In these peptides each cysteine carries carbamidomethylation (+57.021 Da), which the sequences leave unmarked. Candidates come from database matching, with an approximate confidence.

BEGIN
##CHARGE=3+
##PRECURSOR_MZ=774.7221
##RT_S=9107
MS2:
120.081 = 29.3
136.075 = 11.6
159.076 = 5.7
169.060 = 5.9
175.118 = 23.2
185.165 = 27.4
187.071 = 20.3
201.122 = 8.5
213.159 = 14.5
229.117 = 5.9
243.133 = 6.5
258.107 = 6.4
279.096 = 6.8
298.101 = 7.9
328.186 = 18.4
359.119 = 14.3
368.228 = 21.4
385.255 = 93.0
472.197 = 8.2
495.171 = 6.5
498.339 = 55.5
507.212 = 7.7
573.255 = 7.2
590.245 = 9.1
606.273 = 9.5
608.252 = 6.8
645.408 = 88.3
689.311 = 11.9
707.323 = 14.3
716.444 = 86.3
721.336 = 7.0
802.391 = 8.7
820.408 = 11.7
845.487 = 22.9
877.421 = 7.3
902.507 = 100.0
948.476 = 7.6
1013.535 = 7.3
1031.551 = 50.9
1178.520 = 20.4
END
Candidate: VLDYDTLGADDLEGEAFLPLR
Chance of being right: 0.99
Modified residues: none
Chemical formula: C104H160N24O36
Mass error: +0.8 ppm
Explained intensity: 92%
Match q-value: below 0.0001
Source protein: Protein unc-13 homolog D (UNC13D, Q70J99)
Precursor neutral mass: 2321.144 Da
Specificity: one end was not made by the enzyme
Ions assigned: {"imm F": 120.08, "imm Y": 136.08, "internal AD-28": 159.08, "y1": 175.12, "a2": 185.17, "internal AD": 187.07, "internal LD-28": 201.12, "b2": 213.16, "internal LD": 229.12, "internal LE": 243.13, "internal GEA": 258.11, "internal DY": 279.10, "b3": 328.19, "internal GADD": 359.12, "y3-17": 368.23, "y3": 385.26, "internal DYDT": 495.17, "y4": 498.34, "b5": 606.27, "y5": 645.41, "b6-18": 689.31, "b6": 707.32, "y6": 716.44, "b7-18": 802.39, "b7": 820.41, "y7": 845.49, "b8": 877.42, "y8": 902.51, "y9-18": 1013.54, "y9": 1031.55, "b11": 1178.52}

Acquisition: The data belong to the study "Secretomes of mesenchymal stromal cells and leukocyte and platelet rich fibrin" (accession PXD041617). Sample species: Homo sapiens. The sample: material: L-PRF conditioned medium; extract: conditioned medium, 3 kDa ultrafiltration. Proteins were proteolysed with trypsin. These are HCD spectra acquired on LTQ Orbitrap Elite.